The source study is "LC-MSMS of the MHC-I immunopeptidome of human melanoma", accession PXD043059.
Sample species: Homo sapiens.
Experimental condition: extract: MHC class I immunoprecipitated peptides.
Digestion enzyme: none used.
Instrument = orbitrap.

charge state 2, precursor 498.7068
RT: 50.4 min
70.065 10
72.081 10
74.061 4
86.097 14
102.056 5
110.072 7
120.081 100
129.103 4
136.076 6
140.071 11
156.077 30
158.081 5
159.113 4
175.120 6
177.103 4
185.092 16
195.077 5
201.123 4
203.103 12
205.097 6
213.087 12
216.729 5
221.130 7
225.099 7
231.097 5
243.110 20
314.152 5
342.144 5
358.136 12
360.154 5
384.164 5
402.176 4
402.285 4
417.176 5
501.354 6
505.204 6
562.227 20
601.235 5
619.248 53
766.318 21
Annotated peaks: y1 +H = 156.077, y2 +S = 243.110, y3 +D = 358.136, y4 +F = 505.204, y5 +G = 562.227, y6 +G = 619.248, y7 +F = 766.318, b2 +ET = 231.097, y2-H2O = 225.099, y6-H2O = 601.235, b2-H2O = 213.087, b3-H2O = 360.154, b4-H2O = 417.176, a1 = 102.056, a2 = 203.103, internal FG-CO = 177.103, internal FG = 205.097, T immonium = 74.061, H immonium = 110.072, F immonium = 120.081
Hits:
- ETFGGFDSH | 0.99
Molecular formula: C44H57N11O16 | Theoretical neutral mass: 995.3985 Da | Error: +0.6 ppm | Intensity explained: 72% | Bond coverage: 7 of 8 | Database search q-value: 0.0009 | Stretches of unproven order: E1-T2